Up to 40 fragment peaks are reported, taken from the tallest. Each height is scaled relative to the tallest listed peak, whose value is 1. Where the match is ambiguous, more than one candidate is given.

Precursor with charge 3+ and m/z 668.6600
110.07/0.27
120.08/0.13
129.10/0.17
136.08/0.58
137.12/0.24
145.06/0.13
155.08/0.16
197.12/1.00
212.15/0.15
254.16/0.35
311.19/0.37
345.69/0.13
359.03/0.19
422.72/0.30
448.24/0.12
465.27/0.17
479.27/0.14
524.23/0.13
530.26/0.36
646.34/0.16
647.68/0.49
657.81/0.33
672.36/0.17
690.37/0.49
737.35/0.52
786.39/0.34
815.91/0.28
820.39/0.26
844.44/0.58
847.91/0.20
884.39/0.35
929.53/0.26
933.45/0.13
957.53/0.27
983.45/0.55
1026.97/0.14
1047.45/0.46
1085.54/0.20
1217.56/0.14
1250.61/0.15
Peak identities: y5 at 524.23 | y7 +GR at 737.35 | y8 +M[+15.9949] at 884.39 | y9 +Y at 1047.45 | y11 +GI at 1217.56 | y12^2+ +P at 657.81 | b2 +RP at 254.16 | b6 at 690.37 | b6^2+ at 345.69 | b8 +PG at 844.44 | b8^2+ at 422.72 | b9 +I at 957.53 | b9^2+ at 479.27 | y2-H2O at 145.06 | y8-CH4SO at 820.39 | y9-CH4SO at 983.45 | y12-CH4SO at 1250.61 | b6-H2O at 672.36 | a9 at 929.53 | PG internal at 155.08 | immonium H at 110.07 | immonium Y at 136.08
Assignment: RPHTPTPGIYM[+15.9949]GRPTYGS
Chance of being right: 90%
Alternative assignments: n/a
PTMs: oxidation on M11; Explained intensity: 58%; Cleavages seen: 8 of 17; Source protein: Transformer-2 protein homolog beta (TRA2B, P62995); Protein positions: 198-215

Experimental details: Sample origin: Homo sapiens. The sample: strain: HEK293; material: cells; method: SILAC labelling; fraction: 14. Dissociation method: HCD.